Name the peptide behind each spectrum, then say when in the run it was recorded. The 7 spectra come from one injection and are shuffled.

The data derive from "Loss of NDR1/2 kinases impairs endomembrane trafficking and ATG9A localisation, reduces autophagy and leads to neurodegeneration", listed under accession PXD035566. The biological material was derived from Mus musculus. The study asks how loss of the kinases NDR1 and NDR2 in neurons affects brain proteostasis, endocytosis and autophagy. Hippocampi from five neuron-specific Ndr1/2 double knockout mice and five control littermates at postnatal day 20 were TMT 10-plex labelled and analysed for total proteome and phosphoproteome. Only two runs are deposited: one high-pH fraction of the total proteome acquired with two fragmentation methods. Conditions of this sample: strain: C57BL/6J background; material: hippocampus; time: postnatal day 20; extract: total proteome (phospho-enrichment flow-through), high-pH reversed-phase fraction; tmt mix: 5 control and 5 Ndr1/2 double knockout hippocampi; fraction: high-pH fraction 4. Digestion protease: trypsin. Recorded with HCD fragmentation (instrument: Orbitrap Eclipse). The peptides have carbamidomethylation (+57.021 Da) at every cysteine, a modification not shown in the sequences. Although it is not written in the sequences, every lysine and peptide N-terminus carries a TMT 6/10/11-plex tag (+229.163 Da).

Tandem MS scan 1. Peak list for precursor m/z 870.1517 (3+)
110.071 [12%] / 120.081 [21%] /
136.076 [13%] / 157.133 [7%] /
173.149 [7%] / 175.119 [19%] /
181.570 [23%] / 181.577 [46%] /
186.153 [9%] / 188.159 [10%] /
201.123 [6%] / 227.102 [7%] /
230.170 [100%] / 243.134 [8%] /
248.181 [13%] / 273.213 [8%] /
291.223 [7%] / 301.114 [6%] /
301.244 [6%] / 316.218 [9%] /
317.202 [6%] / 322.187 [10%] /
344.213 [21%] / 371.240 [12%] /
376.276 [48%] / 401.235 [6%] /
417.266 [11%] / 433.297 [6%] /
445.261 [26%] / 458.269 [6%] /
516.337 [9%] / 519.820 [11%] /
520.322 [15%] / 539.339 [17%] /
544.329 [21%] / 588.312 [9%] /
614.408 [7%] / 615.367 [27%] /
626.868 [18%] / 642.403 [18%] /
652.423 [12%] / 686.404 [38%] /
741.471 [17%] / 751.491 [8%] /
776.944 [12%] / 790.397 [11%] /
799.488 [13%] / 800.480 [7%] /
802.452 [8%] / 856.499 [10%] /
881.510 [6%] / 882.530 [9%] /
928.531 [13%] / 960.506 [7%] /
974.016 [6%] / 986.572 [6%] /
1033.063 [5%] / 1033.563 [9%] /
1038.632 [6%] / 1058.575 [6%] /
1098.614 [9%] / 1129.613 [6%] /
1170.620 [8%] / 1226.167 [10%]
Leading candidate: NTVAAIEEALDVDRMVLYK - almost certain, 99%
Interpreted peaks:
110.071 [12%] = ? / 120.081 [21%] = ? /
136.076 [13%] = Imm-Y / 157.133 [7%] = ? /
173.149 [7%] = ? / 175.119 [19%] = ? /
181.570 [23%] = ? / 181.577 [46%] = ? /
186.153 [9%] = ? / 188.159 [10%] = ? /
201.123 [6%] = ? / 227.102 [7%] = ? /
230.170 [100%] = whole tag / 243.134 [8%] = ? /
248.181 [13%] = ? / 273.213 [8%] = ? /
291.223 [7%] = ? / 301.114 [6%] = ? /
301.244 [6%] = ? / 316.218 [9%] = a(1) /
317.202 [6%] = ? / 322.187 [10%] = ? /
344.213 [21%] = b(1) / 371.240 [12%] = ? /
376.276 [48%] = y(1) / 401.235 [6%] = ? /
417.266 [11%] = a(2) / 433.297 [6%] = ? /
445.261 [26%] = b(2) / 458.269 [6%] = ? /
516.337 [9%] = a(3) / 519.820 [11%] = y(6)(2+) /
520.322 [15%] = ? / 539.339 [17%] = y(2) /
544.329 [21%] = b(3) / 588.312 [9%] = ? /
614.408 [7%] = ? / 615.367 [27%] = b(4) /
626.868 [18%] = y(8)(2+) / 642.403 [18%] = ? /
652.423 [12%] = y(3) / 686.404 [38%] = b(5) /
741.471 [17%] = ? / 751.491 [8%] = y(4) /
776.944 [12%] = ? / 790.397 [11%] = ? /
799.488 [13%] = b(6) / 800.480 [7%] = ? /
802.452 [8%] = ? / 856.499 [10%] = ? /
881.510 [6%] = ? / 882.530 [9%] = y(5) /
928.531 [13%] = b(7) / 960.506 [7%] = ? /
974.016 [6%] = ? / 986.572 [6%] = ? /
1033.063 [5%] = y(16)(2+) / 1033.563 [9%] = y(16)(2+) iso1 /
1038.632 [6%] = y(6) / 1058.575 [6%] = ? /
1098.614 [9%] = ? / 1129.613 [6%] = ? /
1170.620 [8%] = ? / 1226.167 [10%] = ?
Recorded at 157.9 min

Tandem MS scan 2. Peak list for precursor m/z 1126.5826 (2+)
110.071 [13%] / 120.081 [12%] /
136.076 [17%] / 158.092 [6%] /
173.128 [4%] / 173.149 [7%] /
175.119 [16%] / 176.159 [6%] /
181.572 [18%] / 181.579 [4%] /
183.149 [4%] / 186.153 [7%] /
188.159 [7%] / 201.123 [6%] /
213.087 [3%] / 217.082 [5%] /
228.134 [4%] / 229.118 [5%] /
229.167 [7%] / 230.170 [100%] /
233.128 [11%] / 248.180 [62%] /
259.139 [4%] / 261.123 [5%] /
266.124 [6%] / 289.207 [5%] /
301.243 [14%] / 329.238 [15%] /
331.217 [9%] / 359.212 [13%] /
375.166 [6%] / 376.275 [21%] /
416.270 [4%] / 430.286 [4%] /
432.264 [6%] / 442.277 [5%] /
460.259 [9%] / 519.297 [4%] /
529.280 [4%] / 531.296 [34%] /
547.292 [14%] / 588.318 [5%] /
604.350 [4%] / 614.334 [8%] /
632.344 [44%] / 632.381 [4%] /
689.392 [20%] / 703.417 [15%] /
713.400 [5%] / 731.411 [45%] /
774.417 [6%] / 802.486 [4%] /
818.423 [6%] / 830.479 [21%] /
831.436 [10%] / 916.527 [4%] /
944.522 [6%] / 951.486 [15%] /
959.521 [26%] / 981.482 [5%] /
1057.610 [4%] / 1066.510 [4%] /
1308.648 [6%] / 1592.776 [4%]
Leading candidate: ETSINGLLEDFDNISVTR - almost certain, 99%
Interpreted peaks:
110.071 [13%] = ? / 120.081 [12%] = Imm-F /
136.076 [17%] = ? / 158.092 [6%] = y(1)-NH3 /
173.128 [4%] = ? / 173.149 [7%] = ? /
175.119 [16%] = y(1) / 176.159 [6%] = ? /
181.572 [18%] = ? / 181.579 [4%] = ? /
183.149 [4%] = ? / 186.153 [7%] = ? /
188.159 [7%] = ? / 201.123 [6%] = ? /
213.087 [3%] = ? / 217.082 [5%] = ? /
228.134 [4%] = ? / 229.118 [5%] = ? /
229.167 [7%] = ? / 230.170 [100%] = whole tag /
233.128 [11%] = ? / 248.180 [62%] = ? /
259.139 [4%] = y(2)-NH3 / 261.123 [5%] = ? /
266.124 [6%] = ? / 289.207 [5%] = ? /
301.243 [14%] = ? / 329.238 [15%] = ? /
331.217 [9%] = a(1) / 359.212 [13%] = b(1) /
375.166 [6%] = ? / 376.275 [21%] = ? /
416.270 [4%] = ? / 430.286 [4%] = ? /
432.264 [6%] = a(2) / 442.277 [5%] = ? /
460.259 [9%] = b(2) / 519.297 [4%] = a(3) /
529.280 [4%] = b(3)-H2O / 531.296 [34%] = ? /
547.292 [14%] = b(3) / 588.318 [5%] = ? /
604.350 [4%] = ? / 614.334 [8%] = ? /
632.344 [44%] = ? / 632.381 [4%] = ? /
689.392 [20%] = y(6) / 703.417 [15%] = ? /
713.400 [5%] = ? / 731.411 [45%] = ? /
774.417 [6%] = b(5) / 802.486 [4%] = ? /
818.423 [6%] = ? / 830.479 [21%] = ? /
831.436 [10%] = b(6) / 916.527 [4%] = a(7) /
944.522 [6%] = b(7) / 951.486 [15%] = y(8) /
959.521 [26%] = ? / 981.482 [5%] = ? /
1057.610 [4%] = b(8) / 1066.510 [4%] = y(9) /
1308.648 [6%] = y(11) / 1592.776 [4%] = y(14)
Recorded at 153.1 min

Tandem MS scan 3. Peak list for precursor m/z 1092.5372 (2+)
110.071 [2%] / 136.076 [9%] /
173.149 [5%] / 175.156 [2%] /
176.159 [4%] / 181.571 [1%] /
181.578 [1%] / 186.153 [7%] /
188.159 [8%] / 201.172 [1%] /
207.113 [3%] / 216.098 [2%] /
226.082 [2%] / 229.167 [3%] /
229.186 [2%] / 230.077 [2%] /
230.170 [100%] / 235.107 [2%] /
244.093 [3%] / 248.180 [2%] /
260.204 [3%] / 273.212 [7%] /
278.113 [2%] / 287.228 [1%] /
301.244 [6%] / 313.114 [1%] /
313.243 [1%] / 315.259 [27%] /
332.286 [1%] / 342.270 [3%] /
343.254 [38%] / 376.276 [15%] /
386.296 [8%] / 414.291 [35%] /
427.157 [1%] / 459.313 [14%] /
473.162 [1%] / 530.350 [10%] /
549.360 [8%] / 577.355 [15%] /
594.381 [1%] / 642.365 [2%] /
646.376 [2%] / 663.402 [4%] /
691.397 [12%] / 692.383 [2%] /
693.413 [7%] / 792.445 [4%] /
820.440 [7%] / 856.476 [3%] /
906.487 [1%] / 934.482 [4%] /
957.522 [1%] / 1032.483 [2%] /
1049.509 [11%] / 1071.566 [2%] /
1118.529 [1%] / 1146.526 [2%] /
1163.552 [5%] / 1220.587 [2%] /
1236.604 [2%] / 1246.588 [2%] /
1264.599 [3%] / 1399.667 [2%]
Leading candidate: LAYNENDNTYYAM[+15.9949]K - almost certain, 99%
Interpreted peaks:
110.071 [2%] = ? / 136.076 [9%] = Imm-Y /
173.149 [5%] = ? / 175.156 [2%] = ? /
176.159 [4%] = ? / 181.571 [1%] = ? /
181.578 [1%] = ? / 186.153 [7%] = ? /
188.159 [8%] = ? / 201.172 [1%] = ? /
207.113 [3%] = int(AY-CO) / 216.098 [2%] = int(NT) /
226.082 [2%] = int(NE-H2O) / 229.167 [3%] = ? /
229.186 [2%] = ? / 230.077 [2%] = int(ND) /
230.170 [100%] = whole tag / 235.107 [2%] = int(AY) /
244.093 [3%] = int(NE) / 248.180 [2%] = ? /
260.204 [3%] = ? / 273.212 [7%] = ? /
278.113 [2%] = int(YN) / 287.228 [1%] = ? /
301.244 [6%] = ? / 313.114 [1%] = ? /
313.243 [1%] = ? / 315.259 [27%] = a(1) /
332.286 [1%] = ? / 342.270 [3%] = ? /
343.254 [38%] = b(1) / 376.276 [15%] = y(1) /
386.296 [8%] = a(2) / 414.291 [35%] = b(2) /
427.157 [1%] = ? / 459.313 [14%] = y(2)-CH4SO /
473.162 [1%] = int(NEND) / 530.350 [10%] = y(3)-CH4SO /
549.360 [8%] = a(3) / 577.355 [15%] = b(3) /
594.381 [1%] = ? / 642.365 [2%] = ? /
646.376 [2%] = ? / 663.402 [4%] = a(4) /
691.397 [12%] = b(4) / 692.383 [2%] = ? /
693.413 [7%] = y(4)-CH4SO / 792.445 [4%] = a(5) /
820.440 [7%] = b(5) / 856.476 [3%] = y(5)-CH4SO /
906.487 [1%] = a(6) / 934.482 [4%] = b(6) /
957.522 [1%] = y(6)-CH4SO / 1032.483 [2%] = b(7)-NH3 /
1049.509 [11%] = b(7) / 1071.566 [2%] = y(7)-CH4SO /
1118.529 [1%] = y(7)-NH3 / 1146.526 [2%] = b(8)-NH3 /
1163.552 [5%] = b(8) / 1220.587 [2%] = ? /
1236.604 [2%] = a(9) / 1246.588 [2%] = b(9)-H2O /
1264.599 [3%] = b(9) / 1399.667 [2%] = ?
Recorded at 76.7 min

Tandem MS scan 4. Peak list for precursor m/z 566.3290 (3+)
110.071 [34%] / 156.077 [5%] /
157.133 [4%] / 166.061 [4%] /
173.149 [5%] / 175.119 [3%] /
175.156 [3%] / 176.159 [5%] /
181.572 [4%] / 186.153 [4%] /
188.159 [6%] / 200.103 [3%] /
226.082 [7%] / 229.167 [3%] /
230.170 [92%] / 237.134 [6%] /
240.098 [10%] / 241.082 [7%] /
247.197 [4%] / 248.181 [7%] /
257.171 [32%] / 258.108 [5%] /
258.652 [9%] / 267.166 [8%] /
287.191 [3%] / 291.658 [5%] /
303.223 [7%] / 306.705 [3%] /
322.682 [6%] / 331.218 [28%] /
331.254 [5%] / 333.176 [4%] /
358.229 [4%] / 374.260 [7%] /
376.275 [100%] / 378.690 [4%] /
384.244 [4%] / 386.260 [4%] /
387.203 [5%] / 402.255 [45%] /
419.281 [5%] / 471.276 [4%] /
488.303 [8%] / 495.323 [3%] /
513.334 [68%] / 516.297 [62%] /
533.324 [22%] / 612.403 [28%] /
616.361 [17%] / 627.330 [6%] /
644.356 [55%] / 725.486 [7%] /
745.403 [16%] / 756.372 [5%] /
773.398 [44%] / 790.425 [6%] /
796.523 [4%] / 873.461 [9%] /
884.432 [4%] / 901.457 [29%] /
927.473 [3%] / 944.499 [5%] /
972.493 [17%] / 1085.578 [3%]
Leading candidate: TANQEQAIVHK - almost certain, 99%
Interpreted peaks:
110.071 [34%] = Imm-H / 156.077 [5%] = ? /
157.133 [4%] = ? / 166.061 [4%] = ? /
173.149 [5%] = ? / 175.119 [3%] = ? /
175.156 [3%] = ? / 176.159 [5%] = ? /
181.572 [4%] = ? / 186.153 [4%] = ? /
188.159 [6%] = ? / 200.103 [3%] = int(QA) /
226.082 [7%] = ? / 229.167 [3%] = ? /
230.170 [92%] = whole tag / 237.134 [6%] = int(VH) /
240.098 [10%] = int(QE-H2O) / 241.082 [7%] = ? /
247.197 [4%] = ? / 248.181 [7%] = ? /
257.171 [32%] = y(2)(2+) / 258.108 [5%] = int(QE) /
258.652 [9%] = ? / 267.166 [8%] = ? /
287.191 [3%] = ? / 291.658 [5%] = ? /
303.223 [7%] = a(1) / 306.705 [3%] = y(3)(2+) /
322.682 [6%] = ? / 331.218 [28%] = b(1) /
331.254 [5%] = ? / 333.176 [4%] = ? /
358.229 [4%] = ? / 374.260 [7%] = a(2) /
376.275 [100%] = y(1) / 378.690 [4%] = ? /
384.244 [4%] = b(2)-H2O / 386.260 [4%] = ? /
387.203 [5%] = ? / 402.255 [45%] = b(2) /
419.281 [5%] = ? / 471.276 [4%] = ? /
488.303 [8%] = a(3) / 495.323 [3%] = y(2)-H2O /
513.334 [68%] = y(2) / 516.297 [62%] = b(3) /
533.324 [22%] = ? / 612.403 [28%] = y(3) /
616.361 [17%] = a(4) / 627.330 [6%] = b(4)-NH3 /
644.356 [55%] = b(4) / 725.486 [7%] = y(4) /
745.403 [16%] = a(5) / 756.372 [5%] = b(5)-NH3 /
773.398 [44%] = b(5) / 790.425 [6%] = ? /
796.523 [4%] = y(5) / 873.461 [9%] = a(6) /
884.432 [4%] = b(6)-NH3 / 901.457 [29%] = b(6) /
927.473 [3%] = ? / 944.499 [5%] = a(7) /
972.493 [17%] = b(7) / 1085.578 [3%] = b(8)
Recorded at 38.4 min

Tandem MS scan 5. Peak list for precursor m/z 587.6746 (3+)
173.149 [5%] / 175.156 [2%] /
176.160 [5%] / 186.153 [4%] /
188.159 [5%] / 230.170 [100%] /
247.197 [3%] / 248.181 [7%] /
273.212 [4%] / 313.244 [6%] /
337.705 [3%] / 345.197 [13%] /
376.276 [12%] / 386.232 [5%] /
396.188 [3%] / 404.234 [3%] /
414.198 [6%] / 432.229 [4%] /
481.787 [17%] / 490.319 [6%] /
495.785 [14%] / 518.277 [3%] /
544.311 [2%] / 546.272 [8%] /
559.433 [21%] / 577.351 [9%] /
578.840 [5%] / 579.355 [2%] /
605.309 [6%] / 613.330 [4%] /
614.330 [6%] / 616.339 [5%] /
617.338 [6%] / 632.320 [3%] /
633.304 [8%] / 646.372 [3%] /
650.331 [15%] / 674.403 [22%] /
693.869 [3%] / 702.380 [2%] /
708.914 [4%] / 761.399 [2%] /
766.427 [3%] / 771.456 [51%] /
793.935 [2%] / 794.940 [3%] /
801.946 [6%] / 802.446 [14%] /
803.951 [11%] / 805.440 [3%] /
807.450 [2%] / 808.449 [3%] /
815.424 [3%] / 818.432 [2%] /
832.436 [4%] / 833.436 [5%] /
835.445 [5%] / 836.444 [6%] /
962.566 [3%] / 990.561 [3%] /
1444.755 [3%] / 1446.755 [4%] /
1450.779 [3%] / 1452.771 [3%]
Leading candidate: DSNSKPPSNK - almost certain, 99%
Interpreted peaks:
173.149 [5%] = ? / 175.156 [2%] = ? /
176.160 [5%] = ? / 186.153 [4%] = ? /
188.159 [5%] = ? / 230.170 [100%] = whole tag /
247.197 [3%] = ? / 248.181 [7%] = ? /
273.212 [4%] = ? / 313.244 [6%] = ? /
337.705 [3%] = y(4)(2+) / 345.197 [13%] = b(1) /
376.276 [12%] = y(1) / 386.232 [5%] = y(5)(2+) /
396.188 [3%] = int(PPSN) / 404.234 [3%] = a(2) /
414.198 [6%] = ? / 432.229 [4%] = b(2) /
481.787 [17%] = ? / 490.319 [6%] = y(2) /
495.785 [14%] = b(5)(2+) / 518.277 [3%] = a(3) /
544.311 [2%] = b(6)(2+) / 546.272 [8%] = b(3) /
559.433 [21%] = ? / 577.351 [9%] = y(3) /
578.840 [5%] = ? / 579.355 [2%] = ? /
605.309 [6%] = a(4) / 613.330 [4%] = ? /
614.330 [6%] = ? / 616.339 [5%] = ? /
617.338 [6%] = ? / 632.320 [3%] = ? /
633.304 [8%] = b(4) / 646.372 [3%] = int(SNSK) /
650.331 [15%] = ? / 674.403 [22%] = y(4) /
693.869 [3%] = ? / 702.380 [2%] = ? /
708.914 [4%] = y(9)(2+) / 761.399 [2%] = ? /
766.427 [3%] = ? / 771.456 [51%] = y(5) /
793.935 [2%] = ? / 794.940 [3%] = ? /
801.946 [6%] = ? / 802.446 [14%] = ? /
803.951 [11%] = ? / 805.440 [3%] = ? /
807.450 [2%] = ? / 808.449 [3%] = ? /
815.424 [3%] = ? / 818.432 [2%] = ? /
832.436 [4%] = ? / 833.436 [5%] = ? /
835.445 [5%] = ? / 836.444 [6%] = ? /
962.566 [3%] = a(5) / 990.561 [3%] = b(5) /
1444.755 [3%] = ? / 1446.755 [4%] = ? /
1450.779 [3%] = ? / 1452.771 [3%] = ?
Recorded at 26.9 min

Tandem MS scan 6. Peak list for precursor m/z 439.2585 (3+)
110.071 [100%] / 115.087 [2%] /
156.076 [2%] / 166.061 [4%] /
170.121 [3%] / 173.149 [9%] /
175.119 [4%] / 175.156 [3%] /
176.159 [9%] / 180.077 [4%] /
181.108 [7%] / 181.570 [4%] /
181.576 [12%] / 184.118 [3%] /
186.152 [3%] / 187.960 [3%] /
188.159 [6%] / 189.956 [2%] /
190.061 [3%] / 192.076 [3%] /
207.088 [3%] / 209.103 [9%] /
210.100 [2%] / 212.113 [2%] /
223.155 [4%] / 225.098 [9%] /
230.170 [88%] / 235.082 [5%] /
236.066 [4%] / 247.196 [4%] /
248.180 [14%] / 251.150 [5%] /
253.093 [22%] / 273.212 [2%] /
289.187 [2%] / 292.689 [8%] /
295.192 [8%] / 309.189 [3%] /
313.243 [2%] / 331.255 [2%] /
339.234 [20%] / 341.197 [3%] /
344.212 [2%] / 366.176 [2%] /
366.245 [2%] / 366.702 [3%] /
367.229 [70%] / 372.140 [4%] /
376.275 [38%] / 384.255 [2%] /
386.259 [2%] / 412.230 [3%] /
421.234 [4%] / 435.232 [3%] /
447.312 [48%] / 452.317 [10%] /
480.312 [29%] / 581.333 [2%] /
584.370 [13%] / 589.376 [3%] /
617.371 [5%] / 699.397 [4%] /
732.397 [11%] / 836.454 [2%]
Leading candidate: HIHDHAK - almost certain, 99%
Interpreted peaks:
110.071 [100%] = Imm-H / 115.087 [2%] = ? /
156.076 [2%] = ? / 166.061 [4%] = ? /
170.121 [3%] = ? / 173.149 [9%] = ? /
175.119 [4%] = ? / 175.156 [3%] = ? /
176.159 [9%] = ? / 180.077 [4%] = ? /
181.108 [7%] = int(HA-CO) / 181.570 [4%] = ? /
181.576 [12%] = ? / 184.118 [3%] = b(1)(2+) /
186.152 [3%] = ? / 187.960 [3%] = ? /
188.159 [6%] = ? / 189.956 [2%] = ? /
190.061 [3%] = ? / 192.076 [3%] = ? /
207.088 [3%] = ? / 209.103 [9%] = int(HA) /
210.100 [2%] = ? / 212.113 [2%] = ? /
223.155 [4%] = int(IH-CO) / 225.098 [9%] = int(HD-CO) /
230.170 [88%] = whole tag / 235.082 [5%] = ? /
236.066 [4%] = ? / 247.196 [4%] = ? /
248.180 [14%] = ? / 251.150 [5%] = int(IH) /
253.093 [22%] = int(HD) / 273.212 [2%] = ? /
289.187 [2%] = ? / 292.689 [8%] = y(3)(2+) /
295.192 [8%] = ? / 309.189 [3%] = b(3)(2+) /
313.243 [2%] = ? / 331.255 [2%] = ? /
339.234 [20%] = a(1) / 341.197 [3%] = y(4)-H2O(2+) /
344.212 [2%] = ? / 366.176 [2%] = int(IHD) /
366.245 [2%] = ? / 366.702 [3%] = b(4)(2+) /
367.229 [70%] = b(1) / 372.140 [4%] = ? /
376.275 [38%] = y(1) / 384.255 [2%] = ? /
386.259 [2%] = ? / 412.230 [3%] = ? /
421.234 [4%] = ? / 435.232 [3%] = b(5)(2+) /
447.312 [48%] = y(2) / 452.317 [10%] = a(2) /
480.312 [29%] = b(2) / 581.333 [2%] = ? /
584.370 [13%] = y(3) / 589.376 [3%] = a(3) /
617.371 [5%] = b(3) / 699.397 [4%] = y(4) /
732.397 [11%] = b(4) / 836.454 [2%] = y(5)
Recorded at 21.0 min

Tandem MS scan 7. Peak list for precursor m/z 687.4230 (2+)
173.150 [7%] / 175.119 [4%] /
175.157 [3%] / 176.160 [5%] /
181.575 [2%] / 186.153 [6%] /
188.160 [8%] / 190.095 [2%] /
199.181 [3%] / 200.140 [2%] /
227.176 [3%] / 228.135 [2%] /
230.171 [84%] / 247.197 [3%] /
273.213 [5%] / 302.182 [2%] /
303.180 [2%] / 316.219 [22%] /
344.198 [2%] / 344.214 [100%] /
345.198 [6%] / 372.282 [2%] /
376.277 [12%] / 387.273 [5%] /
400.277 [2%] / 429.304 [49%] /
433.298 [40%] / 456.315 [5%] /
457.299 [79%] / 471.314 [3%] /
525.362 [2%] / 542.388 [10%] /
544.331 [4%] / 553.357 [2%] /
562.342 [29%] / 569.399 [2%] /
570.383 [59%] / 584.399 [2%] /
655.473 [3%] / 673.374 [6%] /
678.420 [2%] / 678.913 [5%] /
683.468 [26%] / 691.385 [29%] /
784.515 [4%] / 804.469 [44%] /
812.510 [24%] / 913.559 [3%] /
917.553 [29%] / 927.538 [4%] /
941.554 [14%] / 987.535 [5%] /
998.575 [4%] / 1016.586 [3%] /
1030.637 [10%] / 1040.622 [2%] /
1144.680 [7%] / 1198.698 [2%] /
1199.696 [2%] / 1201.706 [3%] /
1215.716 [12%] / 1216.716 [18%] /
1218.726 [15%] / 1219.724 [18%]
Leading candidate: NIILEEGK - almost certain, 99%
Interpreted peaks:
173.150 [7%] = ? / 175.119 [4%] = ? /
175.157 [3%] = ? / 176.160 [5%] = ? /
181.575 [2%] = ? / 186.153 [6%] = ? /
188.160 [8%] = ? / 190.095 [2%] = ? /
199.181 [3%] = int(II-CO) / 200.140 [2%] = ? /
227.176 [3%] = int(II) / 228.135 [2%] = ? /
230.171 [84%] = whole tag / 247.197 [3%] = ? /
273.213 [5%] = ? / 302.182 [2%] = ? /
303.180 [2%] = ? / 316.219 [22%] = a(1) /
344.198 [2%] = ? / 344.214 [100%] = b(1) /
345.198 [6%] = ? / 372.282 [2%] = ? /
376.277 [12%] = y(1) / 387.273 [5%] = ? /
400.277 [2%] = ? / 429.304 [49%] = a(2) /
433.298 [40%] = y(2) / 456.315 [5%] = ? /
457.299 [79%] = b(2) / 471.314 [3%] = ? /
525.362 [2%] = ? / 542.388 [10%] = a(3) /
544.331 [4%] = y(3)-H2O / 553.357 [2%] = b(3)-NH3 /
562.342 [29%] = y(3) / 569.399 [2%] = ? /
570.383 [59%] = b(3) / 584.399 [2%] = ? /
655.473 [3%] = a(4) / 673.374 [6%] = y(4)-H2O /
678.420 [2%] = prec-H2O(2+) / 678.913 [5%] = prec-NH3(2+) /
683.468 [26%] = b(4) / 691.385 [29%] = y(4) /
784.515 [4%] = a(5) / 804.469 [44%] = y(5) /
812.510 [24%] = b(5) / 913.559 [3%] = a(6) /
917.553 [29%] = y(6) / 927.538 [4%] = ? /
941.554 [14%] = b(6) / 987.535 [5%] = ? /
998.575 [4%] = b(7) / 1016.586 [3%] = ? /
1030.637 [10%] = y(7) / 1040.622 [2%] = ? /
1144.680 [7%] = ? / 1198.698 [2%] = ? /
1199.696 [2%] = ? / 1201.706 [3%] = ? /
1215.716 [12%] = ? / 1216.716 [18%] = ? /
1218.726 [15%] = ? / 1219.724 [18%] = ?
Recorded at 77.1 min